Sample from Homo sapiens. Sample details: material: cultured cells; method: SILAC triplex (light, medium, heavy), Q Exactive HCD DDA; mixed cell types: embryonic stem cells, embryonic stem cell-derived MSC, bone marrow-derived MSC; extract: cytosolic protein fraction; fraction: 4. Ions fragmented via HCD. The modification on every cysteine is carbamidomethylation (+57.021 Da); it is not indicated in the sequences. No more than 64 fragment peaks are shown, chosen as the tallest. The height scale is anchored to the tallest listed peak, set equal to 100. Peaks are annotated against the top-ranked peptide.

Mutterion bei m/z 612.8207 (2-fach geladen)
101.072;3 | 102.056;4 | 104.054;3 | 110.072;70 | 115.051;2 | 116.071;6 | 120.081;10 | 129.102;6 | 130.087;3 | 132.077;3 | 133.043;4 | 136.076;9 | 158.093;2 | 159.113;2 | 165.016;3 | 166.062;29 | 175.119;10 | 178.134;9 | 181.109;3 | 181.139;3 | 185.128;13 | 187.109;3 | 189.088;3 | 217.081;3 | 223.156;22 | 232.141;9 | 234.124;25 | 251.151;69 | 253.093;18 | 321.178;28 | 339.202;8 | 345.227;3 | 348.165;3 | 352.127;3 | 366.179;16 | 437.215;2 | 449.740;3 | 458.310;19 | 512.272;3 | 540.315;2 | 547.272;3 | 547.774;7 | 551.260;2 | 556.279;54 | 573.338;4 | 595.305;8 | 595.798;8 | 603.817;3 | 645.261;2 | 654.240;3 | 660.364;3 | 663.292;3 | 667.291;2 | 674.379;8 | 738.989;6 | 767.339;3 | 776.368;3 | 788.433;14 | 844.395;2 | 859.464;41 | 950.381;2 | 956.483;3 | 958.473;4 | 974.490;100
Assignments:
* 175.119 = y1
* 232.141 = y2
* 345.227 = y3
* 458.310 = y4
* 573.338 = y5
* 674.379 = y6
* 788.433 = y7
* 859.464 = y8
* 974.490 = y9
* 556.279 = y10++
* 251.151 = b2
* 366.179 = b3
* 437.215 = b4
* 551.260 = b5
* 767.339 = b7
* 158.093 = y1-NH3
* 956.483 = y9-H2O
* 547.272 = y10-H2O++
* 547.774 = y10-NH3++
* 348.165 = b3-H2O
* 223.156 = a2
* 603.817 = p-H2O++
* 189.088 = internal TD-CO
* 217.081 = internal TD
* 253.093 = internal HD
* 110.072 = immonium H
Candidates:
* LHDANTDLIGR, probability 0.99
Bond coverage: 10 of 10